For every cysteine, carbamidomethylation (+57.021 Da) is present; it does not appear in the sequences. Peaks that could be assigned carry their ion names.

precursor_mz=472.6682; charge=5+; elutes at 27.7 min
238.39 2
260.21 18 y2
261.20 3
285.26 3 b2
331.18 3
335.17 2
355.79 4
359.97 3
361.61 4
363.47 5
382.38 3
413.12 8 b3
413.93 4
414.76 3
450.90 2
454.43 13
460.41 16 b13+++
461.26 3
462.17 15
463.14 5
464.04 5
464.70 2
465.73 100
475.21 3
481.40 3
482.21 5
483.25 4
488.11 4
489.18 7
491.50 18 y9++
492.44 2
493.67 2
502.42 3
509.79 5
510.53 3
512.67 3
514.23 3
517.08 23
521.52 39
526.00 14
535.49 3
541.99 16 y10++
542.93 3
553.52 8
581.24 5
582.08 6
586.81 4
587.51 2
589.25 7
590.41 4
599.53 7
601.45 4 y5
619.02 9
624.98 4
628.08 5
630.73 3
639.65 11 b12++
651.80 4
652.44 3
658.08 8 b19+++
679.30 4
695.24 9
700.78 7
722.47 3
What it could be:
1) HFKPIKPLGSGDTGSVHLVELK (secure, 99%)
Modifications: none
Monoisotopic mass: 2358.3060 Da
Precursor mass error: -0.6 ppm
Share of listed intensity explained: 20%
Backbone bonds with an ion: 7 of 21
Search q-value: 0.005
Measured neutral mass: 2358.305 Da
Specificity: one end was not made by the enzyme
Order not fixed by the main ion series: H1-F2, P4-D12, G14-H17, L18-V19, L21-K22

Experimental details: Derived from Arabidopsis thaliana. The study examines autophosphorylation sites of recombinant Arabidopsis phototropin2 (Phot2). Wild-type Phot2 or a kinase-dead derivative (Phot2-DN) was incubated with ATP under different conditions, such as blue light or darkness, and then analysed for phosphorylation. The protein sample was treated with trypsin for digestion. Instrument and fragmentation method: LTQ Orbitrap, CID. Expect fragment mass errors of up to 0.5 m/z.